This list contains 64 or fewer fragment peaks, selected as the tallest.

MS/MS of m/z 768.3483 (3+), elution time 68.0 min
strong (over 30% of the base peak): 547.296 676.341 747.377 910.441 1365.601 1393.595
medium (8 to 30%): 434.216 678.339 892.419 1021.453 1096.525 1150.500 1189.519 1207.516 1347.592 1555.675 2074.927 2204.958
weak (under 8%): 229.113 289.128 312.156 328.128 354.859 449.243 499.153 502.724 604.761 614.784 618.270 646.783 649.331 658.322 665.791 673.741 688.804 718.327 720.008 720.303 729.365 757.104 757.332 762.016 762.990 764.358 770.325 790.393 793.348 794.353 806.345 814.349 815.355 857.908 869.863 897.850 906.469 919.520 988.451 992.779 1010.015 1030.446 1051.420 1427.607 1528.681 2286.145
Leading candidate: VETYRNEEEGWYAELGAMR, 99%
Modified residues: none
Molecular formula: C100H147N27O34S
Precursor error: -4.1 ppm
Intensity explained: 72%
Bonds covered: 11 of 18
Observed mass: 2302.023 Da
Residues the ladder does not order: V1-E2, T3-R5, N6-E7, G16-R19
Fragment matches: y4 (434.22), y5 (547.30), y6 (676.34), y7 (747.38), y8 (910.44), y9 (1096.53), y17 (2074.93), b5 (649.33), b7 (892.42), b8 (1021.45), b9 (1150.50), b10 (1207.52), b11 (1393.60), b13^2 (814.35), y2-NH3 (289.13), y6-H2O (658.32), y7-H2O (729.37), b3-H2O (312.16), b8-NH3^2 (502.72), b10-H2O (1189.52), b12-NH3^2 (770.33), b14-H2O^2 (869.86), a11 (1365.60)

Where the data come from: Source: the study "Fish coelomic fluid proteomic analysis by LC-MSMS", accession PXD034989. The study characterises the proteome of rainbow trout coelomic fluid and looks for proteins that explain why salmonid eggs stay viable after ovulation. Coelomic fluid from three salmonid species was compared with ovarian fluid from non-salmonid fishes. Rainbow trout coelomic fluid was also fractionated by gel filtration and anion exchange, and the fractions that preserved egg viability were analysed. Digestion was done with trypsin. The data come from timsTOF Pro.